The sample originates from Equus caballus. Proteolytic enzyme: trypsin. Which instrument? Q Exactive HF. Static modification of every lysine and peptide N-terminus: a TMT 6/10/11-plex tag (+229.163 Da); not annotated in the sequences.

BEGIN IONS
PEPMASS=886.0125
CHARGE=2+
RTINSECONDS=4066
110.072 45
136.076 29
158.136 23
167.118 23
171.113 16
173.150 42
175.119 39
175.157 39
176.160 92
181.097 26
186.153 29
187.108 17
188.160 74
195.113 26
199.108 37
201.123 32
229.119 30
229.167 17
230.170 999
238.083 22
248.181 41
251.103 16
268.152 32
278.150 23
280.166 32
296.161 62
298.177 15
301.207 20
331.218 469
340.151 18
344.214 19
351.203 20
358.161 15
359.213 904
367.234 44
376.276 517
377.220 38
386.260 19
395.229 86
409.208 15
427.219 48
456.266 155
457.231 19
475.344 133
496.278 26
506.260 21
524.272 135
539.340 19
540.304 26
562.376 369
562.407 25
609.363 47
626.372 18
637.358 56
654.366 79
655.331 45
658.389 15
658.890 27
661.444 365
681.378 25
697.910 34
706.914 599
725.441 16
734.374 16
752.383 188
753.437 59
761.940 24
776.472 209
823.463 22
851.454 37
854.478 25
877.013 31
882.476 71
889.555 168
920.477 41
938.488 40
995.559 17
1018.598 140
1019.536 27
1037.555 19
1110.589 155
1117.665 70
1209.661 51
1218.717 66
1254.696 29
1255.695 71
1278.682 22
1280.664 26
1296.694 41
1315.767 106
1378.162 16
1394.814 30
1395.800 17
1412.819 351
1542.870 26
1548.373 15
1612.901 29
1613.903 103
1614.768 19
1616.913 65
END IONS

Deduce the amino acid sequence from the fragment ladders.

The precursor's neutral mass is 1770.010 Da, given m/z 886.0125 and charge 2+.

y series, reading in from the C-terminus, initial value water plus a proton (19.018):
y1 376.276: +357.258 = K(+229.16)
y2 475.344: +99.068 = V
y3 562.376: +87.032 = S
y4 661.444: +99.068 = V
y5 776.472: +115.028 = D
y6 889.555: +113.083 = L/I
y7 1018.598: +129.043 = E
y8 1117.665: +99.067 = V
y9 1218.717: +101.052 = T
y10 1315.767: +97.050 = P
y11 1412.819: +97.052 = P
Last y ion to MH+: 358.20 = E with the terminal +229.16

The b series goes from the N-terminus, and its starting value is a proton (1.007):
b1 359.213: +358.206 = E with the terminal +229.16
b2 456.266: +97.053 = P
b4 654.366: +198.100 = tentatively P + T, order unknown
b5 753.437: +99.071 = V
b6 882.476: +129.039 = E
b7 995.559: +113.083 = L/I
b8 1110.589: +115.030 = D
b9 1209.661: +99.072 = V
b10 1296.694: +87.033 = S
Taking water and the last b ion from MH+ leaves 456.31 = tentatively K(+229.16) + V, order unknown

The match is EPPTVELDVSVK (calculated mass 1770.018 Da). The masses do not tell L from I, so that choice is not read from the ladders.

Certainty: secure
Fragment annotation: [(167.12, "int. PP-CO"), (171.11, "int. PT-CO"), (181.10, "int. PT-H2O"), (187.11, "int. VS"), (195.11, "int. PP"), (199.11, "int. PT"), (201.12, "int. TV"), (229.12, "int. VE"), (230.17, "tag ion"), (278.15, "int. PPT-H2O"), (280.17, "int. PTV-H2O"), (296.16, "int. PPT"), (298.18, "int. PTV"), (331.22, "a1"), (340.15, "int. ELD-H2O"), (358.16, "int. ELD"), (359.21, "b1"), (376.28, "y1"), (395.23, "int. PPTV"), (427.22, "int. PTVE"), (456.27, "b2"), (457.23, "int. VELD"), (475.34, "y2"), (524.27, "int. PPTVE"), (540.30, "int. PTVEL"), (562.38, "y3"), (626.37, "a4"), (637.36, "int. PPTVEL"), (654.37, "b4"), (655.33, "int. PTVELD"), (658.39, "y10²⁺"), (661.44, "y4"), (697.91, "y11-H2O²⁺"), (706.91, "y11²⁺"), (725.44, "a5"), (753.44, "b5"), (776.47, "y5"), (854.48, "a6"), (877.01, "precursor-H2O²⁺"), (882.48, "b6"), (889.56, "y6"), (995.56, "b7"), (1018.60, "y7"), (1110.59, "b8"), (1117.67, "y8"), (1209.66, "b9"), (1218.72, "y9"), (1278.68, "b10-H2O"), (1296.69, "b10"), (1315.77, "y10"), (1394.81, "y11-H2O"), (1395.80, "y11-H2O 13C"), (1412.82, "y11")]